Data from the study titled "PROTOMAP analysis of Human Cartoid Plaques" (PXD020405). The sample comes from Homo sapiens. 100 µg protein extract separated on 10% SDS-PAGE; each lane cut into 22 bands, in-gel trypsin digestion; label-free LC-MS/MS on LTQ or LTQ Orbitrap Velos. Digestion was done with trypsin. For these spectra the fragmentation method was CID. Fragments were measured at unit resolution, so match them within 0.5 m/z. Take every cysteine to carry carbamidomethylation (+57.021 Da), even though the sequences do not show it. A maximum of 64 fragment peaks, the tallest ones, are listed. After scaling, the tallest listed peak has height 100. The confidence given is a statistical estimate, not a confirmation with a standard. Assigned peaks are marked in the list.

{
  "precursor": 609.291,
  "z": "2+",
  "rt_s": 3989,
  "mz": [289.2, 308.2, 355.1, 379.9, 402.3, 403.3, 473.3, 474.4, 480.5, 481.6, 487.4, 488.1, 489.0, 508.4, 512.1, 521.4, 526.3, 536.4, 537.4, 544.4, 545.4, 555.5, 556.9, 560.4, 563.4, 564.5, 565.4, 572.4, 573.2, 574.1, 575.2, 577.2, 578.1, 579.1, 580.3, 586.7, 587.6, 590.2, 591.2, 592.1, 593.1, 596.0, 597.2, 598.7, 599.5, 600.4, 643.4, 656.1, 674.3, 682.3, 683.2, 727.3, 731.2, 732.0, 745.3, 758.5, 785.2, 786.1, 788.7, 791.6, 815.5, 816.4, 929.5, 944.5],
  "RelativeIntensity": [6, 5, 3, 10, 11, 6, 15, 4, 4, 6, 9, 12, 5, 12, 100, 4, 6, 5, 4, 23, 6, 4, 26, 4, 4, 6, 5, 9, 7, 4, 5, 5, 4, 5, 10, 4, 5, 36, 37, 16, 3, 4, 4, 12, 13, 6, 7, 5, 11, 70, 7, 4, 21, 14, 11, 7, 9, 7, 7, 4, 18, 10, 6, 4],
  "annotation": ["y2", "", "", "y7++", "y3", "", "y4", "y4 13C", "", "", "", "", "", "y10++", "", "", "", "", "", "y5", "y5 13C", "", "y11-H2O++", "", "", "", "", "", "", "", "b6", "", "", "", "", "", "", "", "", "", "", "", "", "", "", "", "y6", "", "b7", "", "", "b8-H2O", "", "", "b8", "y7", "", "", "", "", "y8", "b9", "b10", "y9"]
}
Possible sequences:
1) SDAEGDVAALNR (99%)
Modified residues: none; Monoisotopic mass: 1216.5684 Da; Intensity explained: 27%; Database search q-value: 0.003; From protein: Isoform 2 of Tropomyosin alpha-4 chain (TPM4, P67936-2)